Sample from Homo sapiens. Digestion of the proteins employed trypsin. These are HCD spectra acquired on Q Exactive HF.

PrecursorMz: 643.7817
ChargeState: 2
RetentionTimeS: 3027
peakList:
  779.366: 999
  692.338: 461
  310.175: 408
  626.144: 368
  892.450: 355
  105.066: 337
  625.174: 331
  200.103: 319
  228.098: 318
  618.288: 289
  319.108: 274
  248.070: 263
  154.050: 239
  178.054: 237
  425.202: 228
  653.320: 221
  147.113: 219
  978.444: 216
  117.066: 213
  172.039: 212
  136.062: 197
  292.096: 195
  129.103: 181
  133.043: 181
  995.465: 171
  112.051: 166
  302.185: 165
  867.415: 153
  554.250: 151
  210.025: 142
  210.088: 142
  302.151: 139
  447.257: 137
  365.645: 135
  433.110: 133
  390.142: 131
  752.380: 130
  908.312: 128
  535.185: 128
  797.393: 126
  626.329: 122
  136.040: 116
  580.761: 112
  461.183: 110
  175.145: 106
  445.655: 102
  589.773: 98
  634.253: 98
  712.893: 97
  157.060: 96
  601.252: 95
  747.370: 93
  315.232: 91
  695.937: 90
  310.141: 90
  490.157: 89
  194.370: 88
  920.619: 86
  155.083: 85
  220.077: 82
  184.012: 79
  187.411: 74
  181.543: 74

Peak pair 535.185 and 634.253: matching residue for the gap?
Measured gap 99.068 versus residue mass 99.068: a match to valine (V).

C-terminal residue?
The residue is lysine (K).

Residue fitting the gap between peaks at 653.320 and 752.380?
A gap of 99.060 fits valine (V), residue mass 99.068.

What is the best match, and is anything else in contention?
(cam)-SM(ox)QDVVEDYK
Estimated confidence: 85%
Other possibilities: other (prob. 15%)

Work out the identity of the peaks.
117.066 a1 | 129.103 y1-H2O | 147.113 y1 | 228.098 b2-CH4SO | 292.096 b2 | 310.175 y2 | 425.202 y3 | 535.185 b4 | 554.250 y4 | 634.253 b5 | 653.320 y5 | 752.380 y6 | 867.415 y7 | 978.444 y8-NH3 | 995.465 y8

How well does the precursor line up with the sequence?
The expected m/z is 643.7821, making the error -0.6 ppm.

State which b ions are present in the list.
b2, b4 and b5.

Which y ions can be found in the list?
y1, y2, y3, y4, y5, y6, y7 and y8.